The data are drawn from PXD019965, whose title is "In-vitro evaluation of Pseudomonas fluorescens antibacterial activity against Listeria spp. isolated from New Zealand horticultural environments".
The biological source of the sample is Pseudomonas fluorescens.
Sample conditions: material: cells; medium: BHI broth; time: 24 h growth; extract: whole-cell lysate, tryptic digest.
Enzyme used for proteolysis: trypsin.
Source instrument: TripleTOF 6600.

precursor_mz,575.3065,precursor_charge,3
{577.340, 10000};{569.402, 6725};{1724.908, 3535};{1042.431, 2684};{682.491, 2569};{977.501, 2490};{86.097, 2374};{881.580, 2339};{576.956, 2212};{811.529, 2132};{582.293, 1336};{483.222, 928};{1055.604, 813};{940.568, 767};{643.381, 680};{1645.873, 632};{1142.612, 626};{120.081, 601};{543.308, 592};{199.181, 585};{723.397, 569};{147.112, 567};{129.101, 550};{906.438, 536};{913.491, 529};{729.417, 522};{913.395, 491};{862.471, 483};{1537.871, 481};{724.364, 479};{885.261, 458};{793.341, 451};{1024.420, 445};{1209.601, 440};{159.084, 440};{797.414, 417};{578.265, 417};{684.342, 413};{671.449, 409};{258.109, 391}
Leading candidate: ADAPQVSDEELPVLLK
Confidence in the match: 50%
Alternatives: ADAPQVSDEELPVLIK (confidence 50%)
The sequence fits with Ile and with Leu.
Precursor neutral mass: 1722.898 Da
Annotation (top candidate):
- 86.097: imm. L/I
- 129.101: y1-H2O
- 147.112: y1
- 258.109: b3
- 483.222: b5
- 569.402: y5
- 582.293: b6
- 682.491: y6
- 811.529: y7
- 913.395: b9
- 940.568: y8
- 1024.420: b10-H2O
- 1042.431: b10
- 1055.604: y9
- 1142.612: y10
- 1537.871: y14